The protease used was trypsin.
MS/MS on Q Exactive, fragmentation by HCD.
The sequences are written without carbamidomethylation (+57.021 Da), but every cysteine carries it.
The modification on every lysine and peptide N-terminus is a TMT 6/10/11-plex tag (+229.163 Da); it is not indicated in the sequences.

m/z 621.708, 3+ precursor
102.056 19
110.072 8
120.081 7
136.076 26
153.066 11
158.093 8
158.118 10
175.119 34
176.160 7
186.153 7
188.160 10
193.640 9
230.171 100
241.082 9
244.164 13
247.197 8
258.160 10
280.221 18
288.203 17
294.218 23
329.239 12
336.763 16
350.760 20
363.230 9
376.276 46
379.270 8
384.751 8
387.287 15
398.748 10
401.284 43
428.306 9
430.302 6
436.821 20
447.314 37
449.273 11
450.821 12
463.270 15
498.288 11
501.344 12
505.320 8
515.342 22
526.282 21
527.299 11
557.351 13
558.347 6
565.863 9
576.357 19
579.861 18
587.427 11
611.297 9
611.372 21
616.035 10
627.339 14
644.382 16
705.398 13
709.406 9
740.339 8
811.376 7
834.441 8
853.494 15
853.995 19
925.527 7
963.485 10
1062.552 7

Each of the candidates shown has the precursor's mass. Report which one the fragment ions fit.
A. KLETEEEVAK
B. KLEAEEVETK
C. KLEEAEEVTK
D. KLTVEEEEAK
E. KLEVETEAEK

(D)

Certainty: 99%
Labelled peaks: 376.276 is y1, 447.314 is y2, 576.357 is y3, 705.398 is y4, 834.441 is y5, 963.485 is y6, 1062.552 is y7, 587.427 is b1, 294.218 is b1^2, 350.760 is b2^2, 401.284 is b3^2, 450.821 is b4^2, 515.342 is b5^2, 579.861 is b6^2, 644.382 is b7^2, 558.347 is y3-18, 616.035 is precursor-17^3, 102.056 is immonium E, 230.171 is intact tag